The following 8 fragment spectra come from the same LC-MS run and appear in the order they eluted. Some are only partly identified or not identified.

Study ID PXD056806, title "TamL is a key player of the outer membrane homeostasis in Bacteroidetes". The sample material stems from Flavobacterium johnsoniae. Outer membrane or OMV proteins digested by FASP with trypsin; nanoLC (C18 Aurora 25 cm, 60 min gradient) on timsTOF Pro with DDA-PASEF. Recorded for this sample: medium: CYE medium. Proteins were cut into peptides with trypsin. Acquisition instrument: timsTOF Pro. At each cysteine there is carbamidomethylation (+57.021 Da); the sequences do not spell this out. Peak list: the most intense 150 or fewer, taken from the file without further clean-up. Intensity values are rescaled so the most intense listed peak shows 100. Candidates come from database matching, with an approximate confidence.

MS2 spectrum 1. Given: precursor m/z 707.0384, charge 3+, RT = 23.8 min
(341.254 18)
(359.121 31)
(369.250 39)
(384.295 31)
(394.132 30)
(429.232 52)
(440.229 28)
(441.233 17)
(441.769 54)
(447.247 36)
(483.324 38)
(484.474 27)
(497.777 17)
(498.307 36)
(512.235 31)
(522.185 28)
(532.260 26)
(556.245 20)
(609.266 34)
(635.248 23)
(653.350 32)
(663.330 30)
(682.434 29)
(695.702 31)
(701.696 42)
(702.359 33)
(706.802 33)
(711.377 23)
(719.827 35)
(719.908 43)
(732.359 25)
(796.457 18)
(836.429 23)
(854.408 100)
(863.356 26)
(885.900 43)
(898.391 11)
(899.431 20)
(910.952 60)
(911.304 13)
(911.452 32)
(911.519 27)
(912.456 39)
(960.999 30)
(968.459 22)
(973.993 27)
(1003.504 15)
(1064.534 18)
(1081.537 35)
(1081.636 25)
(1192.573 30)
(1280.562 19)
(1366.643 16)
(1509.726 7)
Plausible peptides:
1) AKVIAGAANNQLADENVHGAR [highly likely]
Theoretical neutral mass: 2118.0930 Da
Intensity explained: 34%
Cleavages seen: 9 of 20
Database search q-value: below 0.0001
Interpreted peaks:
  341.25 internal KVI
  359.12 internal DEN
  440.23 y4
  441.23 y4 M+1
  447.25 b10-NH3++
  483.32 b5
  532.26 y10-H2O++
  653.35 y6
  682.43 b8
  796.46 b9
  854.41 y17++
  910.95 y18++
  911.45 y18++ M+1
  968.46 y9
  1081.54 y10
  1192.57 y11-NH3

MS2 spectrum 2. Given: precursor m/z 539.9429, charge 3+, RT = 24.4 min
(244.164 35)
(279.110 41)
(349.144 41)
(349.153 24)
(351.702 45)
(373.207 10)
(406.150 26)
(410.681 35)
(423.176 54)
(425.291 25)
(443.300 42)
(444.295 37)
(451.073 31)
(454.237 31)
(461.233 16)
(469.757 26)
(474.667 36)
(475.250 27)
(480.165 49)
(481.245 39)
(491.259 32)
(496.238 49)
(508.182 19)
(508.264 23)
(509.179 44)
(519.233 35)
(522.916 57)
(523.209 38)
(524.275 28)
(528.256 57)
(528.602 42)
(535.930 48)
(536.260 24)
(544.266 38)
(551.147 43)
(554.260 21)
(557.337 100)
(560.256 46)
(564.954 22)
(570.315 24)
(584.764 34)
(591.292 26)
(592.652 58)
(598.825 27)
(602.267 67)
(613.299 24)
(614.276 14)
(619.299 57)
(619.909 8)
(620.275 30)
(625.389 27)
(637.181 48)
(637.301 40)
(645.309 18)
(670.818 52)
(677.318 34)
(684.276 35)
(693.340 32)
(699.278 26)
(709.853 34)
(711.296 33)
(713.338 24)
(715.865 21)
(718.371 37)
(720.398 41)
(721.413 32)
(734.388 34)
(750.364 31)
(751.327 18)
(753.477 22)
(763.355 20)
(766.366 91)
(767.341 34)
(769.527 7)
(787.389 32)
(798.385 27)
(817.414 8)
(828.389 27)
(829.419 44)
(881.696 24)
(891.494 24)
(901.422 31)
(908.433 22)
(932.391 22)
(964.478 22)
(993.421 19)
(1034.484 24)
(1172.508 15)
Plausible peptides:
1) GNNHLTFNYNAKPK [highly likely]
Theoretical neutral mass: 1616.8059 Da
Intensity explained: 22%
Cleavages seen: 6 of 13
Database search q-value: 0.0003
Source protein: Aminopeptidase N (Fjoh_2928, A5FFR3)
Species: Flavobacterium johnsoniae
Interpreted peaks:
  244.16 y2
  406.15 b4-NH3
  423.18 b4
  443.30 y4
  491.26 y8++
  519.23 b5-NH3
  557.34 y5
  619.30 b6-H2O
  620.28 b6-NH3
  637.30 b6
  720.40 y6
  766.37 b7-H2O
  767.34 b7-NH3
  817.41 y7-NH3
  964.48 y8-NH3

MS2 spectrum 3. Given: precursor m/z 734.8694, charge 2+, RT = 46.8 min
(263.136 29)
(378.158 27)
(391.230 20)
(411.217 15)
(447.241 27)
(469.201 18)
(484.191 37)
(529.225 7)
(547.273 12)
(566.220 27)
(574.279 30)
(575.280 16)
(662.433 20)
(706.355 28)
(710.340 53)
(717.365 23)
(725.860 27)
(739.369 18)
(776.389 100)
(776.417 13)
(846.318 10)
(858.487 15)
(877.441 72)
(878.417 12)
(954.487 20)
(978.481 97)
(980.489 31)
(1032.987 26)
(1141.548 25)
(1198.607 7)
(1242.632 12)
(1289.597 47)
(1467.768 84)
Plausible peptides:
1) LDVYTTAENSSLR [highly likely]
Theoretical neutral mass: 1467.7205 Da
Intensity explained: 36%
Cleavages seen: 4 of 12
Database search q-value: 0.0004
Source protein: Candidate beta-glycosidase Glycoside hydrolase family 30 (Fjoh_1563, A5FJM1)
Species: Flavobacterium johnsoniae
Interpreted peaks:
  574.28 b5-H2O
  575.28 b5-H2O M+1
  725.86 prec-H2O++
  776.39 y7
  877.44 y8
  978.48 y9
  1141.55 y10

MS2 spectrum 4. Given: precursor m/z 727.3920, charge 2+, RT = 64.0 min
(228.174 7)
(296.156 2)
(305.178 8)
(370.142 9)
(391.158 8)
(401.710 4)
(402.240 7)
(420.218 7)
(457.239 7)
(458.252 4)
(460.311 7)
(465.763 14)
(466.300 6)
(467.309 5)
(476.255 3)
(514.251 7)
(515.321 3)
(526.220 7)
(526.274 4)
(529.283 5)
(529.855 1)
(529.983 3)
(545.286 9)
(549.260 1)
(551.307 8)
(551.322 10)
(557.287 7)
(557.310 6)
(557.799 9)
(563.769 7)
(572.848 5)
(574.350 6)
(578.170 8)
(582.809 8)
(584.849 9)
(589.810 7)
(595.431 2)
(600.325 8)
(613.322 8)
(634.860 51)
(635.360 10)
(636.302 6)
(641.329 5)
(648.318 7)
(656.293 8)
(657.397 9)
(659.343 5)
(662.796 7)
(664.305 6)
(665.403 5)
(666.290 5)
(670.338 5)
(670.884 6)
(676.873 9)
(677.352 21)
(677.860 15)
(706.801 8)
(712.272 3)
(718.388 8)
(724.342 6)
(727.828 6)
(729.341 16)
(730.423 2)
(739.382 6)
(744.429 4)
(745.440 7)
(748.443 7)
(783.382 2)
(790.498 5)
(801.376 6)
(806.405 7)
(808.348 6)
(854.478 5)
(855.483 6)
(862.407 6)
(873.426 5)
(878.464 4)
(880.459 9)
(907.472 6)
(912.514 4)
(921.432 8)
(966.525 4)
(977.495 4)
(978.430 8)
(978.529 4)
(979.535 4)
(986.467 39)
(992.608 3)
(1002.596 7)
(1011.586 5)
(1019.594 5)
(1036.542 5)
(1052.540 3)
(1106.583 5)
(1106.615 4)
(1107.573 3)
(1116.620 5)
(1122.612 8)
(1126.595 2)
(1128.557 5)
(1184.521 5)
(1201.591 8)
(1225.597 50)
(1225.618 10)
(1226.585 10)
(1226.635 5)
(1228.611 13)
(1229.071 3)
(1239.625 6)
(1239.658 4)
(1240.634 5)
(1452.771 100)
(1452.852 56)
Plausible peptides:
1) TLGGFAYSAALPSAK [highly likely]
Theoretical neutral mass: 1452.7613 Da
Intensity explained: 10%
Cleavages seen: 9 of 14
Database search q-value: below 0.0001
Source protein: Membrane protein insertase YidC (yidC, A0A1M5NUQ2)
Species: Flavobacterium johnsoniae
Interpreted peaks:
  305.18 y3
  402.24 y4
  476.26 b5
  515.32 y5
  529.28 b6-H2O
  582.81 y12-H2O++
  657.40 y7
  676.87 y14++
  718.39 prec-H2O++
  744.43 y8
  907.47 y9
  921.43 b10-H2O
  978.53 y10
  979.54 y10 M+1
  1052.54 b11
  1239.63 y13
  1240.63 y13 M+1

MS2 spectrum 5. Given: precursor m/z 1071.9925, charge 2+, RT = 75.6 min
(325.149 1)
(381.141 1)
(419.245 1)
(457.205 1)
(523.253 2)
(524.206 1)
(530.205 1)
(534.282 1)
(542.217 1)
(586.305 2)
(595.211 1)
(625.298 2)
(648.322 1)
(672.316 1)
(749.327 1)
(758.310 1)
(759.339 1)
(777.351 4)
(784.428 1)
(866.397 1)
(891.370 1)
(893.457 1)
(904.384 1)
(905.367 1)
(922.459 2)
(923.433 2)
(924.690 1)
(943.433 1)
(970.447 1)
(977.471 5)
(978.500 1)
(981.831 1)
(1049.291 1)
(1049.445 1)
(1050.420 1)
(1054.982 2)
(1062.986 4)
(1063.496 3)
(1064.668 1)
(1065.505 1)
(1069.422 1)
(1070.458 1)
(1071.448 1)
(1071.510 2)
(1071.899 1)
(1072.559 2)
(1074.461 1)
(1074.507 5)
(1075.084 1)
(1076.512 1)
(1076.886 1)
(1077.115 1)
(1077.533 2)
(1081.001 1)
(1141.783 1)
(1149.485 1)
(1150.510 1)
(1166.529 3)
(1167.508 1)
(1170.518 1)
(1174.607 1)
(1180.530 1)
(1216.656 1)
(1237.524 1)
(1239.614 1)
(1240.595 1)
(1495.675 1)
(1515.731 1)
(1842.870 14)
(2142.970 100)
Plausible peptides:
1) QGDPGSSQFYVSLEDNLMR [about even]
Interpreted peaks:
  381.14 b4-NH3
  419.25 y3
  457.21 internal PGSSQ
  524.21 b6-H2O
  542.22 b6
  648.32 y5
  759.34 y6-H2O
  777.35 y6
  904.38 b9
  970.45 y17-H2O++
  977.47 y8
  1049.45 b10-H2O
  1050.42 b10-NH3
  1062.99 prec-H2O++
  1063.50 prec-H2O++ M+1
  1149.49 b11-NH3
  1166.53 b11
  1239.61 y10
  1495.68 b14
  1842.87 y16
  2142.97 prec

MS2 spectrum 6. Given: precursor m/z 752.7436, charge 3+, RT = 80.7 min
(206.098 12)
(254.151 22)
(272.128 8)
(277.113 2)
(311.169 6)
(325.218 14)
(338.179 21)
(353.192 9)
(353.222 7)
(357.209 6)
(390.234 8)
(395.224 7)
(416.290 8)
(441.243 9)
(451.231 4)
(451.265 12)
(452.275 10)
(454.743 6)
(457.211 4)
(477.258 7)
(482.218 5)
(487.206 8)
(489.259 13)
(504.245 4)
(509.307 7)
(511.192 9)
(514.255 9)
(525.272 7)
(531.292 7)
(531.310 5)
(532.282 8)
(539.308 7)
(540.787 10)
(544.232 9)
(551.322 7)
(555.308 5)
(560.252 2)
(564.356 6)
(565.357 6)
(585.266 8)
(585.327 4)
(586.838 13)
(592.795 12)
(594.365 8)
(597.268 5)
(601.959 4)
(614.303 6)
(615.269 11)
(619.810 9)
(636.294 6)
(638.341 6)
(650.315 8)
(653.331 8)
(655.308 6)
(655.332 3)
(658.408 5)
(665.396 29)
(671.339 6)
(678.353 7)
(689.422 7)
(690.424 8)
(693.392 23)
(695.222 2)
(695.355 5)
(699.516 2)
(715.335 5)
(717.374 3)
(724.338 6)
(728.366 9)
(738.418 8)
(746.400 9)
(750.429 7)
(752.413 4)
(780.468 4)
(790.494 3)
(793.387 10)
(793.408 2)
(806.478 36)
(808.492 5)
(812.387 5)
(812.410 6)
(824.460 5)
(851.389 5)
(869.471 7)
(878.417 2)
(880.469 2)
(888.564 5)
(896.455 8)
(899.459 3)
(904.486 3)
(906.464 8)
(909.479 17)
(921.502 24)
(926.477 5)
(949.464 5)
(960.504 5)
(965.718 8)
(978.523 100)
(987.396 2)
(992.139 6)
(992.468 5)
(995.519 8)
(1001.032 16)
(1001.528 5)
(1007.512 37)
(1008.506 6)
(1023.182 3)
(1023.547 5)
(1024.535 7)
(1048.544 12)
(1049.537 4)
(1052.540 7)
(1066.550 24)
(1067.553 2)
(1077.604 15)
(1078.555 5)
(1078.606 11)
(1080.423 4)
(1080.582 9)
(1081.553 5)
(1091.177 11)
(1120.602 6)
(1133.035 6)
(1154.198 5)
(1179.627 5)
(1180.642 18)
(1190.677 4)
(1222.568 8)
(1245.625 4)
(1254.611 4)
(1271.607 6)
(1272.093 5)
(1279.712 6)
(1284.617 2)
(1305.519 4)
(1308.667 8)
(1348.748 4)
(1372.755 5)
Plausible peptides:
1) VGVPVGGVNESAIVGDIEILYR [almost certain]
Theoretical neutral mass: 2255.2161 Da
Intensity explained: 37%
Cleavages seen: 15 of 21
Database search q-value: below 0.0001
Interpreted peaks:
  254.15 internal GVP
  311.17 internal PVGG
  338.18 y2
  353.22 b4
  395.22 y6-NH3++
  451.27 y3
  509.31 b6
  564.36 y4
  586.84 y10-H2O++
  665.40 b8
  693.39 y5
  806.48 y6
  904.49 y7-NH3
  921.50 y7
  960.50 y8-H2O
  978.52 y8
  995.52 b11
  1001.03 y19++
  1001.53 y19++ M+1
  1048.54 b12-H2O
  1066.55 b12
  1067.55 b12 M+1
  1077.60 y9
  1078.61 y9 M+1
  1179.63 b13
  1190.68 y10
  1348.75 y12

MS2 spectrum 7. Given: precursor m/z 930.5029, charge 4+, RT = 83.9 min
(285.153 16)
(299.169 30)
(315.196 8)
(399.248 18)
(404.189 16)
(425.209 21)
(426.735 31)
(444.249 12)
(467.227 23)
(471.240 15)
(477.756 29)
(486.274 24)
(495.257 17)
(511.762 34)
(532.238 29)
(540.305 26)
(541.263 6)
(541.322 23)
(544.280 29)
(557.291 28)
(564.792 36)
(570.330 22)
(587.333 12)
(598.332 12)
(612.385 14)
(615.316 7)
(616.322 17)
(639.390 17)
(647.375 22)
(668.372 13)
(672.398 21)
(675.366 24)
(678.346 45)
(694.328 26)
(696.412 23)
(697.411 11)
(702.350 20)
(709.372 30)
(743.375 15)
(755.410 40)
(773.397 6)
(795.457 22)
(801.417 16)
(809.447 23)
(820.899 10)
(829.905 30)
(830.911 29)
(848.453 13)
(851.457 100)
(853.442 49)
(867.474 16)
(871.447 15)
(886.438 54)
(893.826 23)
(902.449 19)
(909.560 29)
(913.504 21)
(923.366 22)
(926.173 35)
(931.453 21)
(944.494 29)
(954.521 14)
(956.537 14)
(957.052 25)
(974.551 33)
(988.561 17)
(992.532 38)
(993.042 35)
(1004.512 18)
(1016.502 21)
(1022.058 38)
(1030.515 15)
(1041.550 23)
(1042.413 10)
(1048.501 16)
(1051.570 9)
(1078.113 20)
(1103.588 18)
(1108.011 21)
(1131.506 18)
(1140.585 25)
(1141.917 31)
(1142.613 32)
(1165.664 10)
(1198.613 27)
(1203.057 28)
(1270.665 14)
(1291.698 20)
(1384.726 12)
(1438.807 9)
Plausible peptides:
1) IDMAAIQQTGVSSIDQLLVGQIAGVAVSTPSGAPGAPAK [about even]
Interpreted peaks:
  426.74 y10++
  511.76 y12-H2O++
  540.31 y6
  615.32 b6
  668.37 y8
  675.37 y16-NH3++
  743.38 b7
  755.41 y9
  853.44 b8-H2O
  871.45 b8
  974.55 y22++
  1291.70 y15-H2O

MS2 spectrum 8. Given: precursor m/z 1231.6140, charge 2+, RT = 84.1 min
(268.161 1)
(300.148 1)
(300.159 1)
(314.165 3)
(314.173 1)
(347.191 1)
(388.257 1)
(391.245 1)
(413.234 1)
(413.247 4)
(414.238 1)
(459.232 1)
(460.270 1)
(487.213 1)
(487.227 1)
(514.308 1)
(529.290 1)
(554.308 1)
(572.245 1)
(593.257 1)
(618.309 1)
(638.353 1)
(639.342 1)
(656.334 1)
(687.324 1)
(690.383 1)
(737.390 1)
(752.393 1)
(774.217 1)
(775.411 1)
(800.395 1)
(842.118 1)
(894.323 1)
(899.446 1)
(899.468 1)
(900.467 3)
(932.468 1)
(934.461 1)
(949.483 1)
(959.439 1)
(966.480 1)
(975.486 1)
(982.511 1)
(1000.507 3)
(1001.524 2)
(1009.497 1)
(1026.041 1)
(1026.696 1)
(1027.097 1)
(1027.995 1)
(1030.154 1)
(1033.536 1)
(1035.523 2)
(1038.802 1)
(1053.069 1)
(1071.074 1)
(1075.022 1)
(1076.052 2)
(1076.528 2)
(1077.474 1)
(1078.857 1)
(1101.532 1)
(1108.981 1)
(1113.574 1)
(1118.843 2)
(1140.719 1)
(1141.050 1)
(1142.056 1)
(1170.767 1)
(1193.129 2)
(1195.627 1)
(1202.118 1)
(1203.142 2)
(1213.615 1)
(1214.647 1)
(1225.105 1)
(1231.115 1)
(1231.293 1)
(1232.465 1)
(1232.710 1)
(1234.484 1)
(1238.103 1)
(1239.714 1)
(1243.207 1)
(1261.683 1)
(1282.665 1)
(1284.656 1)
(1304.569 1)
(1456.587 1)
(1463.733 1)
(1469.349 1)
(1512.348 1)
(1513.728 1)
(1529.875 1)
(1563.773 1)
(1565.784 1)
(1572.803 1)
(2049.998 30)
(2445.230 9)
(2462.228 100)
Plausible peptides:
1) IAEVPQNFTPNAFVDEMVAELK [more likely than not]
2) IAEVPQNFTPNAFVEEMVGELK [less likely]
Interpreted peaks for the first candidate:
  314.17 b3
  413.23 b4
  414.24 b4 M+1
  460.27 y4
  487.23 internal PQNF
  638.35 b6
  690.38 y6
  752.39 b7
  899.47 b8
  934.46 y8
  982.51 b9-H2O
  1000.51 b9
  1033.54 y9
  1075.02 y19++
  1563.77 y14
  2050.00 y18
  2462.23 prec